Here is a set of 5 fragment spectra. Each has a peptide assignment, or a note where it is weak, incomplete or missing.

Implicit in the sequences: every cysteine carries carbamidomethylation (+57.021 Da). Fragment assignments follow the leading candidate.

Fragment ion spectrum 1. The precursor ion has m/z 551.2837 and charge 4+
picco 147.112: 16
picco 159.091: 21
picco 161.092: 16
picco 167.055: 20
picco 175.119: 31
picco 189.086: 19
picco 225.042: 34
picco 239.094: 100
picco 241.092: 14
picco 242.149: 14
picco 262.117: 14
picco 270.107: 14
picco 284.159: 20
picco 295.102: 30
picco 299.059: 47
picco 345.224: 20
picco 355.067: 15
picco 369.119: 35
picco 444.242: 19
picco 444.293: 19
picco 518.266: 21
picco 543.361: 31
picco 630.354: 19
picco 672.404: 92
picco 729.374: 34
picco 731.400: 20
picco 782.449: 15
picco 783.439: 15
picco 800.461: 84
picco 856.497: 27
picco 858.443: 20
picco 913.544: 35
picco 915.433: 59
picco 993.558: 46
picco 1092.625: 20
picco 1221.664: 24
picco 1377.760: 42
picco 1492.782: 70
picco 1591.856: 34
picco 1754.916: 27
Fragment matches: y1 at 175.119, y7 at 856.497, y8 at 993.558, y9 at 1092.625, y10 at 1221.664, y12 at 1377.760, y13 at 1492.782, y14 at 1591.856, y15 at 1754.916, b2 at 262.117, imm(W) at 159.091
Candidate: FNWYVDGVEVHNAKTK(+42.01)PR, about even, 50% / FNWYVDGVEVHNAK(+42.01)TKPR, less likely, 35%
The fragments leave the site open.
Neutral mass: 2201.106 Da

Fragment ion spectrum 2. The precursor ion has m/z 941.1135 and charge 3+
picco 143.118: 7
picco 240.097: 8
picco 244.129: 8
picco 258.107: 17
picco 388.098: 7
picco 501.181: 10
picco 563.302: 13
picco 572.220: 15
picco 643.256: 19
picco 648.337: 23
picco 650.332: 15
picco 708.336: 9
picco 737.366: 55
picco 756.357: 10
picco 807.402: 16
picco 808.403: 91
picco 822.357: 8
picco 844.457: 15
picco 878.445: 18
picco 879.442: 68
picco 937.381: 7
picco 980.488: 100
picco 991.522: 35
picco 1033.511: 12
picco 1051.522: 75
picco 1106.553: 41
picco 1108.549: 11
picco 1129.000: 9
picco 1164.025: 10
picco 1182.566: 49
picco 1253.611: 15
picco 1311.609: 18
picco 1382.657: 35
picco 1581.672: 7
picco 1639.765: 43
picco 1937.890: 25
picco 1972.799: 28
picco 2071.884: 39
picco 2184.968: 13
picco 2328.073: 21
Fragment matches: y5 at 563.302, y6 at 650.332, y7 at 737.366, y8 at 808.403, y9 at 879.442, y10 at 980.488, y11 at 1051.522, y12 at 1182.566, y13 at 1311.609, b5 at 708.336, b6 at 807.402, b7 at 878.445, b8 at 991.522, b9 at 1106.553, b10 at 1253.611, b11 at 1382.657, b13 at 1639.765, y11-H2O at 1033.511, internal EQ-H2O at 240.097, internal ATA at 244.129, internal EQ at 258.107
Candidate: EK(+14.02)LCYVALDFEQEMATAASSSSLEK, more likely than not, 70% / E(+14.02)KLCYVALDFEQEMATAASSSSLEK, less likely, 15%
The fragments leave the site open.
Neutral mass: 2820.319 Da

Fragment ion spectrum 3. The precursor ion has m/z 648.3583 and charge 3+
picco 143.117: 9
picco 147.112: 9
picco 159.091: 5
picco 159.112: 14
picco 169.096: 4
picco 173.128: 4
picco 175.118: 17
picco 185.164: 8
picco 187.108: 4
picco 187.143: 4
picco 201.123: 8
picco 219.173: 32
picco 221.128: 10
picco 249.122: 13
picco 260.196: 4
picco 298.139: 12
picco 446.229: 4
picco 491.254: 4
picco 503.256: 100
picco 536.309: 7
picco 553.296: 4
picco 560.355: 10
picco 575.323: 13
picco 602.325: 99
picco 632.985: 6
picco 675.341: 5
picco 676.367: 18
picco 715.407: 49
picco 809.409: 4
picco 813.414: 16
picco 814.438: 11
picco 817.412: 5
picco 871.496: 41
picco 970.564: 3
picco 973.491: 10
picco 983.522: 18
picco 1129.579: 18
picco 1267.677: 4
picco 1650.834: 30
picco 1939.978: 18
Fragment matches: y1 at 175.118, y3 at 446.229, y4 at 503.256, y5 at 602.325, y6 at 715.407, y8 at 871.496, y9 at 970.564, y12 at 1267.677, b2 at 249.122, b5 at 575.323, b6 at 676.367, b9 at 973.491, b11 at 1129.579, a2 at 221.128, internal PA at 169.096, internal PAE at 298.139, internal PAEVGV at 553.296
Candidate: TFVNITPAEVGVLVGK(+27.99)DR, highly likely, 90%
Matched intensity: 64%
Taxon: Homo sapiens
Neutral mass: 1942.053 Da

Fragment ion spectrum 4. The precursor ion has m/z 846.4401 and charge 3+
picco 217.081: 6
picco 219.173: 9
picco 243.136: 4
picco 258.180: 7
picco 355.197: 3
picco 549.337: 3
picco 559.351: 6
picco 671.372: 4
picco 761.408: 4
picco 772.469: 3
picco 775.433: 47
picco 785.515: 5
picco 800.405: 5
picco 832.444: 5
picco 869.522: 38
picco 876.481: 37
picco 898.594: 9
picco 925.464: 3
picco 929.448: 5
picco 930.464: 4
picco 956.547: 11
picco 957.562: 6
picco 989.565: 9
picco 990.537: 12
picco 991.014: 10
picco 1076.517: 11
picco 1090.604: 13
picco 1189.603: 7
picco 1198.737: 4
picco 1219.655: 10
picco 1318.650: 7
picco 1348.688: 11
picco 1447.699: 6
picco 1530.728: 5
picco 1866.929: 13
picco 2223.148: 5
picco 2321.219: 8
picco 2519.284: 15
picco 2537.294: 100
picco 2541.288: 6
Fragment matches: y2 at 258.180, y4 at 549.337, y6 at 775.433, y7 at 876.481, y8 at 989.565, y9 at 1090.604, y10 at 1219.655, y11 at 1348.688, y15 at 1866.929, y19 at 2321.219, b2 at 217.081, b6 at 671.372, b7 at 800.405, b8 at 929.448, b9 at 1076.517, b10 at 1189.603, b11 at 1318.650, b12 at 1447.699, b16^2 at 930.464, y15-NH3^2 at 925.464, b13-H2O at 1530.728, prec at 2537.294, internal PEK at 355.197
Candidate: TDVNKIEEFLEETLTPEKYPK(+14.02), more likely than not, 65% / TDVNKIEEFLEETLTPEK(+14.02)YPK, less likely, 10%
The fragments leave the site open.
Neutral mass: 2536.298 Da

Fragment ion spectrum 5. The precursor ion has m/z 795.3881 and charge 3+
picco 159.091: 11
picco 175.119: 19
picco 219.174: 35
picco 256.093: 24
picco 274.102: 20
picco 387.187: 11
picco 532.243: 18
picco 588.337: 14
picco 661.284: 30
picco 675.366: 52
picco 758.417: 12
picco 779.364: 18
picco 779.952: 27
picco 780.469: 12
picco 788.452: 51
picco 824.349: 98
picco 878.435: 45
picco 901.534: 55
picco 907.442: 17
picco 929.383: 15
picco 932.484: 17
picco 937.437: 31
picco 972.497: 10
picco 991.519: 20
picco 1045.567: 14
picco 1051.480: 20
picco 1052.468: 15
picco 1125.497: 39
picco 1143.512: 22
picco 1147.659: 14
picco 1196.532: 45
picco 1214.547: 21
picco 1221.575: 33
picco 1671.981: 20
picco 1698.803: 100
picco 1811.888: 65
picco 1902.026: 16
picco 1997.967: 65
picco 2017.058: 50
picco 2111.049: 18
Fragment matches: y1 at 175.119, y4 at 532.243, y5 at 661.284, y6 at 824.349, y7 at 937.437, y8 at 1051.480, y10 at 1221.575, y15 at 1698.803, y16 at 1811.888, y17 at 1997.967, y18 at 2111.049, b3 at 274.102, b4 at 387.187, b3-H2O at 256.093, imm(W) at 159.091
Candidate: GSELWLGVDALGLNIYEQNDR, carrying a sodium ion in place of a proton (+21.982 Da) at an undetermined site, highly likely, 90%
Taxon: Homo sapiens
Neutral mass: 2383.142 Da

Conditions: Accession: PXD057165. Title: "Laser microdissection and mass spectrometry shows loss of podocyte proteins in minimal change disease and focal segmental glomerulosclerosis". Species: Homo sapiens. Protease used: trypsin. The mass spectrometer was Q Exactive.